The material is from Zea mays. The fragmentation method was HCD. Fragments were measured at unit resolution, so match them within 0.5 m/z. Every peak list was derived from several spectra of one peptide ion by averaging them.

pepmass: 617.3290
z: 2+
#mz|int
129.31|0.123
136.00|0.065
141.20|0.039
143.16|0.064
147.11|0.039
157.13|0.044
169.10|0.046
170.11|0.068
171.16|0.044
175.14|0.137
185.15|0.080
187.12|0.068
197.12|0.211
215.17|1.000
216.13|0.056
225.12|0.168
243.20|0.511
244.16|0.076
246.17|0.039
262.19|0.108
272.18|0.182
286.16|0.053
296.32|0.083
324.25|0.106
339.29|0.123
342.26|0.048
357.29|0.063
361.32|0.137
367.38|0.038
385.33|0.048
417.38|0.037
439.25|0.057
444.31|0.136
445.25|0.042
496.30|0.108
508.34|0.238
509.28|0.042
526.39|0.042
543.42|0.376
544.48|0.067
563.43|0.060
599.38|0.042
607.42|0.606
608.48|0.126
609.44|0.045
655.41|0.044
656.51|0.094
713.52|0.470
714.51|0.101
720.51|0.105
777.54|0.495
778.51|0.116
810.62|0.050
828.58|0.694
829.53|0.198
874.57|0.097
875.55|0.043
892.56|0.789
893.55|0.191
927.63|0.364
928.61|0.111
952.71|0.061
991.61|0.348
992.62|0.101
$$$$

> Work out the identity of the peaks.
215.17 = a2 | 892.56 = y8 | 607.42 = y5 | 243.20 = b2 | 777.54 = y7 | 991.61 = y9 | 508.34 = y4 | 893.55 = y8 isotope | 225.12 = b2-H2O | 361.32 = y3 | 175.14 = y1 | 778.51 = y7 isotope | 262.19 = y2 | 496.30 = b5-H2O or y9++ | 324.25 = b3-H2O | 720.51 = y6 | 992.62 = y9 isotope | 874.57 = y8-H2O | 439.25 = b4-H2O | 342.26 = b3 | 157.13 = y1-H2O | 599.38 = a6 | 509.28 = y4 isotope

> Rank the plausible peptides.
1) ELVDGIVM(ox)VSR 0.99

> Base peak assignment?
The peak at m/z 215.17 is assigned to a2, which represents the first 2 residues (EL), charge 1+, minus CO.

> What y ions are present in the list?
y1, y2, y3, y4, y5, y6, y7, y8 and y9.

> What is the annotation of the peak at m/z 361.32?
What appears at m/z 361.32 is y3, namely the last 3 residues (VSR), charge 1+.

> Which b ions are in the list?
b2 and b3.